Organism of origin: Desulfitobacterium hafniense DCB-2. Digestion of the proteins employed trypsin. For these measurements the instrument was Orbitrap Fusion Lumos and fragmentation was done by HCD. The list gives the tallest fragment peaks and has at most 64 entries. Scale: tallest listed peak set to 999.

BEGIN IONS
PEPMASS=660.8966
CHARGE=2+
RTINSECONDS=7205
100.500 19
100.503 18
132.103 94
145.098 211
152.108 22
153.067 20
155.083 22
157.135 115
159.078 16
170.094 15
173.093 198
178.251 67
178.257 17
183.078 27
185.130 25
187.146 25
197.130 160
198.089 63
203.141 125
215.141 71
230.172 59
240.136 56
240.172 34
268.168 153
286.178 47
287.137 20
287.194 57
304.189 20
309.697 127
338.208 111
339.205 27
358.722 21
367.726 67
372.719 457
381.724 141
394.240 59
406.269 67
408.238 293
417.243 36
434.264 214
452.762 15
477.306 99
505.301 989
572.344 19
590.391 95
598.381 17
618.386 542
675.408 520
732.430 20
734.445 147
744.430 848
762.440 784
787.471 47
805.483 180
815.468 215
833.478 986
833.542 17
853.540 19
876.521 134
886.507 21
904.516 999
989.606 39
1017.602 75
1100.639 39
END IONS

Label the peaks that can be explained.
132.103: y1 +L
203.141: y2 +A
304.189: y3 +T
287.194: b1 +(+229.16)-G
434.264: b2 +F
505.301: b3 +A
618.386: b4 +I
675.408: b5 +G
762.440: b6 +S
833.478: b7 +A
904.516: b8 +A
1017.602: b9 +L
185.130: y2-18
286.178: y3-18
744.430: b6-18
815.468: b7-18
886.507: b8-18
1100.639: b10-18
406.269: a2
477.306: a3
590.391: a4
734.445: a6
805.483: a7
876.521: a8
989.606: a9
145.098: int(TA-28)
155.083: int(TA-18)
159.078: int(SA)
173.093: int(TA)
187.146: int(LT-28)
197.130: int(LT-18)
215.141: int(LT)
287.137: int(GSAA)
230.172: cleaved tag

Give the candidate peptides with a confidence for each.
1. (+229.16)-GFAIGSAALTAL (confidence 99%)